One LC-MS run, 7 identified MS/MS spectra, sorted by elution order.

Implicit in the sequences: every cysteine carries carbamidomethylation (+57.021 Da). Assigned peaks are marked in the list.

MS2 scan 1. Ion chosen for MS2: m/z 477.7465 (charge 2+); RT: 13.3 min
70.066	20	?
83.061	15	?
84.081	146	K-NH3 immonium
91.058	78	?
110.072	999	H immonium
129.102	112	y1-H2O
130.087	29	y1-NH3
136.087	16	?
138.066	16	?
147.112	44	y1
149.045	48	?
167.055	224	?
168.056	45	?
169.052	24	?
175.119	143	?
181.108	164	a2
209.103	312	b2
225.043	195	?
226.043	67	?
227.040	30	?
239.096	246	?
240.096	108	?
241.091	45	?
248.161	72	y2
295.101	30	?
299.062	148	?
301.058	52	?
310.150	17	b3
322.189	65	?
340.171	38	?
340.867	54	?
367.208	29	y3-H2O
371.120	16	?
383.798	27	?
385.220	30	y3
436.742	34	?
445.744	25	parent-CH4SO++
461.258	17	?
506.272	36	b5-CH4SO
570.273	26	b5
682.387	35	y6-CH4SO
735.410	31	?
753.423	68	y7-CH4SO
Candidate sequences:
1. HATIM(ox)HTK: 99%
Mods: oxidation on M5
Formula: C40H67N13O12S
Theoretical neutral mass: 953.4753 Da
Matched intensity: 54%
Bond coverage: 5 of 7
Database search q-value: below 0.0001
Residues whose order the peaks leave open: H1-A2, I4-M5

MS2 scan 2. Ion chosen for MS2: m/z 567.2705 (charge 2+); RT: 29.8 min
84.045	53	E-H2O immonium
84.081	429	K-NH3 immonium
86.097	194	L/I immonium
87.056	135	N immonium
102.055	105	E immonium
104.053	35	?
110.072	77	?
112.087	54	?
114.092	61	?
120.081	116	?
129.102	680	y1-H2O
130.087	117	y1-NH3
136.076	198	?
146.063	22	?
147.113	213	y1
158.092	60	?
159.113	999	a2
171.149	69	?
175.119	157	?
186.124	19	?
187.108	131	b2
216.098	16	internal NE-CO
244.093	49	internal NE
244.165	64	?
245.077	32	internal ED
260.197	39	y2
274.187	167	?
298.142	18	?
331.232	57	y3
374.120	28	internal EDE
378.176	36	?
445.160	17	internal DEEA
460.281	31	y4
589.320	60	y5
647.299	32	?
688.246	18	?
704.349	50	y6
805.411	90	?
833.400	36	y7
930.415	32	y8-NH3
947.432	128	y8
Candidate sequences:
1. SVNEDEEALK: 99%
Mods: none
Formula: C46H76N12O21
Theoretical neutral mass: 1132.5248 Da
Matched intensity: 74%
Bond coverage: 8 of 9
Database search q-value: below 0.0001
Residues whose order the peaks leave open: S1-V2

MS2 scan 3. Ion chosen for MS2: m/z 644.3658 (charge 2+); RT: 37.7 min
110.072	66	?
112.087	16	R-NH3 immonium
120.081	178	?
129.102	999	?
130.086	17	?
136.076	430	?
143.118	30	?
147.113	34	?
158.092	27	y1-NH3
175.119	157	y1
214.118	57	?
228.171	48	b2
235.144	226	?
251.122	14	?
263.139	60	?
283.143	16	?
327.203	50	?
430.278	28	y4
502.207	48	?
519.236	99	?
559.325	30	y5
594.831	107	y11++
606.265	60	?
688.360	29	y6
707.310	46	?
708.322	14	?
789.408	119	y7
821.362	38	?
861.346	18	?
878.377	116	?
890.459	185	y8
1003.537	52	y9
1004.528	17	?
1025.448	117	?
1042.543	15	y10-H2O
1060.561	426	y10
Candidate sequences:
1. VKGLTTEELAAR: 99%
Mods: none
Formula: C55H98N16O19
Theoretical neutral mass: 1286.7194 Da
Matched intensity: 31%
Bond coverage: 9 of 11
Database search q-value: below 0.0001
Residues whose order the peaks leave open: L9-A11
Likely co-fragmented peptide: VYFGNTSPSCR/2 at m/z 644.29, with 263.139 -> b2, 519.236 -> y4, 606.265 -> y5, 707.310 -> y6, 821.362 -> y7, 878.377 -> y8, 1025.448 -> y9

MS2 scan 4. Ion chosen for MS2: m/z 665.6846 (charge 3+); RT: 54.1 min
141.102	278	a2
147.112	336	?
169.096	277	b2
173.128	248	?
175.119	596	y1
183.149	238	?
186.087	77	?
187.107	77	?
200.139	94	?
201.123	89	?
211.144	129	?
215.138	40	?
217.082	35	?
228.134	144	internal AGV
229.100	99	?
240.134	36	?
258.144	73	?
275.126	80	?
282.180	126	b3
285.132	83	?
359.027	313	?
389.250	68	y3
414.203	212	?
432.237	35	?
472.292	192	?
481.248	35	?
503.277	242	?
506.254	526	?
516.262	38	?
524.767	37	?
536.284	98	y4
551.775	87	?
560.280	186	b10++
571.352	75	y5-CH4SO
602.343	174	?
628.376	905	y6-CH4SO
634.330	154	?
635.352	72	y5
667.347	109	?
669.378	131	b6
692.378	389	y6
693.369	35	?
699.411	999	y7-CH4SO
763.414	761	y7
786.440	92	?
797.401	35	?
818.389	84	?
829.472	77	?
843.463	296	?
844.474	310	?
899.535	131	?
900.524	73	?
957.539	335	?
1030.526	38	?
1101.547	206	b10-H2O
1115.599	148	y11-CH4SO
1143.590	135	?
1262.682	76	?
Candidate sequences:
1. APIIHHFSESIAGVM(ox)TIR: 99%
Mods: oxidation on M15
Formula: C89H143N25O25S
Theoretical neutral mass: 1994.0408 Da
Matched intensity: 49%
Bond coverage: 10 of 17
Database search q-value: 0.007
Residues whose order the peaks leave open: A1-P2, I4-H6, F7-S10, T16-I17

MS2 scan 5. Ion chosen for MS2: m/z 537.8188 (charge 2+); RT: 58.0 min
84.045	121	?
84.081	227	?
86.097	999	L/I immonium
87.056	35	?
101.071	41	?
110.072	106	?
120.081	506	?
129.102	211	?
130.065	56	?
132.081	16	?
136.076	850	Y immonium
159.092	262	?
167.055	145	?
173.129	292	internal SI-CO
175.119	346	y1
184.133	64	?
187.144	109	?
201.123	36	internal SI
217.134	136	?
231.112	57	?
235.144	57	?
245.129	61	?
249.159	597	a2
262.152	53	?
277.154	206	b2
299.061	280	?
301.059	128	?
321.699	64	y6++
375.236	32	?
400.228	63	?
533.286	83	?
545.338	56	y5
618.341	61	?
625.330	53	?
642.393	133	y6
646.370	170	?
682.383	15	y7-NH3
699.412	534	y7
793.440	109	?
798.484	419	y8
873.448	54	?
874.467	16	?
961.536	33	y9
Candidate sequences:
1. IYVGPGSILR: 99%
Mods: none
Formula: C50H83N13O13
Theoretical neutral mass: 1073.6233 Da
Matched intensity: 58%
Bond coverage: 6 of 9
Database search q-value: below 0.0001
Residues whose order the peaks leave open: G6-L9

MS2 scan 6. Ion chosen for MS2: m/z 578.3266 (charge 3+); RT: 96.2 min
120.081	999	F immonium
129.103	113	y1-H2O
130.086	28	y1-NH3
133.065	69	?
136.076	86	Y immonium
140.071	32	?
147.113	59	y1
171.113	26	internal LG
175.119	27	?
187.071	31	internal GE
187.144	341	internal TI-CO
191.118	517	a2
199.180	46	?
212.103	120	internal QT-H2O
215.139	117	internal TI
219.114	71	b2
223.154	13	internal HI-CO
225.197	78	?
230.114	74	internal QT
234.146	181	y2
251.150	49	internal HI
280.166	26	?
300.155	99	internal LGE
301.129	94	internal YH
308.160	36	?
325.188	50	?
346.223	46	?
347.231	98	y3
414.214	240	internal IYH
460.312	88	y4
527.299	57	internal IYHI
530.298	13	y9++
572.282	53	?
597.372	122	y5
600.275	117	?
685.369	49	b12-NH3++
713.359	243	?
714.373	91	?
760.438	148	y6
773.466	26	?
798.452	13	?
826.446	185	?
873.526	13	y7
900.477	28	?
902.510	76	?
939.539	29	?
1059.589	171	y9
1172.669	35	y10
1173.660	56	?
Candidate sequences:
1. AFQTILGEIYHIISK: 99%
Mods: none
Formula: C82H129N19O22
Theoretical neutral mass: 1731.9560 Da
Matched intensity: 75%
Bond coverage: 10 of 14
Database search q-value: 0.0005
Residues whose order the peaks leave open: A1-F2, Q3-I5, G7-E8

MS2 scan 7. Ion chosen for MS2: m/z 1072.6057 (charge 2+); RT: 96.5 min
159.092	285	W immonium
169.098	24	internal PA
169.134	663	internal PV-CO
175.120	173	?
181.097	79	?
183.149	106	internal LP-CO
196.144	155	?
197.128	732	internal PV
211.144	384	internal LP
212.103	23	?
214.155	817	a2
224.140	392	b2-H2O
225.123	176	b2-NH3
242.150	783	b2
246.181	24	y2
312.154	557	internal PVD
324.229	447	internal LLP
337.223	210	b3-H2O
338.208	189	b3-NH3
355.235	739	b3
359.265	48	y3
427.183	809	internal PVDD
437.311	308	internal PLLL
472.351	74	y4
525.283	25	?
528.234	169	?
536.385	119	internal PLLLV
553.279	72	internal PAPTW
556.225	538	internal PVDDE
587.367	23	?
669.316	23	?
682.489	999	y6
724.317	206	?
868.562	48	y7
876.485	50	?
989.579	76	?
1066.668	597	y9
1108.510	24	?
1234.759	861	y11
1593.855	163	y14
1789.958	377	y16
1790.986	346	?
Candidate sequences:
1. QLLPVDDEPAPTWPLLLVK: 99%
Mods: none
Formula: C102H162N22O28
Theoretical neutral mass: 2143.1929 Da
Matched intensity: 89%
Bond coverage: 10 of 18
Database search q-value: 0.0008
Residues whose order the peaks leave open: Q1-L2, P4-V5, D6-E8, P9-A10, P11-T12, P14-L15, V18-K19

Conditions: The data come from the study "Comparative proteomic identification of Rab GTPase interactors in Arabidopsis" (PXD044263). Material from Arabidopsis thaliana was analysed. Experimental condition: strain: Col-0; material: roots; treatment: naphthyl acetic acid; dose: 5 µM; time: 3 days after treatment (17 days growth); medium: 0.3x Murashige and Skoog, 1% sucrose, liquid; extract: anti-GFP co-immunoprecipitation of crosslinked microsomes. Cleaved with trypsin. The experiment used Q Exactive as its mass spectrometer.